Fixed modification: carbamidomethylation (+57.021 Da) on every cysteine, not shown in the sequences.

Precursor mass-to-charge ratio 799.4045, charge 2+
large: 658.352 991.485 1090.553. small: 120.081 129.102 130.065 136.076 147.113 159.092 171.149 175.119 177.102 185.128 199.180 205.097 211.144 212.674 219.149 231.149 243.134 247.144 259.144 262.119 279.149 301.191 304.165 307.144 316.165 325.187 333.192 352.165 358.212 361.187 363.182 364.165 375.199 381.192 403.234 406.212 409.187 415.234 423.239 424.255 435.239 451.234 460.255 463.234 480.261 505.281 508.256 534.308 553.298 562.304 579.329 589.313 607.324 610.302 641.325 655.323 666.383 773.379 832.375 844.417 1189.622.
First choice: GFGFVVFADPSVAER, 99%
PTMs: none
Chemical formula: C75H108N18O21
Error: +0.5 ppm
Matched intensity: 78%
Matched peaks:
| m/z | ion |
|---|---|
| 120.081 | immonium F |
| 175.119 | y1 |
| 177.102 | a2 |
| 205.097 | b2 |
| 219.149 | internal FV-CO |
| 247.144 | internal FV |
| 262.119 | b3 |
| 304.165 | y2 |
| 352.165 | internal FGF |
| 375.199 | y3 |
| 381.192 | a4 |
| 403.234 | internal GFVV |
| 409.187 | b4 |
| 451.234 | internal FGFV |
| 480.261 | a5 |
| 508.256 | b5 |
| 579.329 | a6 |
| 589.313 | b6-H2O |
| 607.324 | b6 |
| 641.325 | y6-NH3 |
| 658.352 | y6 |
| 773.379 | y7 |
| 844.417 | y8 |
| 991.485 | y9 |
| 1090.553 | y10 |
| 1189.622 | y11 |

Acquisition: The sample derives from Nicotiana benthamiana. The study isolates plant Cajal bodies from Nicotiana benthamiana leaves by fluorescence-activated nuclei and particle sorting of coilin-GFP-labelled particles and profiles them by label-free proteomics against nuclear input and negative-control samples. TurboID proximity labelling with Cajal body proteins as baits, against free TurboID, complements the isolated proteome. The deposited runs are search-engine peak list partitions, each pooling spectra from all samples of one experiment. Recorded for this sample: material: leaf; extract: streptavidin-enriched biotinylated proteins; treatment: biotin labelling; method: Q Exactive HF, top7; pooled peak list. The digestion used trypsin. Where isotope peaks gave a fragment's charge, it was converted to its singly charged m/z.